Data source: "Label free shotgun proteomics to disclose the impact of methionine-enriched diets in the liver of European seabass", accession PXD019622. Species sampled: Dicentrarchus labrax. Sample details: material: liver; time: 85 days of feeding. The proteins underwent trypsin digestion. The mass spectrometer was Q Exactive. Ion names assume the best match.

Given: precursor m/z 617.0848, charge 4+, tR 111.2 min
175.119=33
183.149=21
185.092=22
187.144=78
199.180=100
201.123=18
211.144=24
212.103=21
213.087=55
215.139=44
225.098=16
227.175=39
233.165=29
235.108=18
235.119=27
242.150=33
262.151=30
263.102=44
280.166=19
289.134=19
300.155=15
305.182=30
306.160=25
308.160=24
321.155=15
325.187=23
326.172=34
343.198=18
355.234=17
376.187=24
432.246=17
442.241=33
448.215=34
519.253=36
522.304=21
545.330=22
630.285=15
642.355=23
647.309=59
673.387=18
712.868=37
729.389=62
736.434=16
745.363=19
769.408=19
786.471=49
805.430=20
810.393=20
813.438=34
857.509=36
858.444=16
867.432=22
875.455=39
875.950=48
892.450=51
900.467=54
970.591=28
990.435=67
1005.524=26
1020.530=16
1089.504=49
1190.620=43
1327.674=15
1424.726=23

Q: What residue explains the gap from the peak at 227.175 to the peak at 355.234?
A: The residue mass of glutamine (Q) is 128.059, which matches the gap of 128.059.

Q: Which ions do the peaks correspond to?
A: a2 at 199.180; y7 at 729.389; y8 at 892.450; y17++ 13C at 875.950; y12 at 1190.620; b2 at 227.175; y17++ at 875.455; y14++ at 712.868; int(PDL) at 326.172; y4 at 442.241; int(GAL) at 242.150; y3 at 305.182; y14 at 1424.726; int(LQT-H2O) at 325.187; y6 at 642.355; y15++ at 769.408; int(LQT) at 343.198; y2-NH3 at 201.123; b3 at 355.234; y13 at 1327.674

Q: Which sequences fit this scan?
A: {"LLQTLFPDLPHGGALYSSLHSAK": "99%"}

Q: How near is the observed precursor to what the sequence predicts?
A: -0.5 ppm, based on a calculated m/z of 617.0851.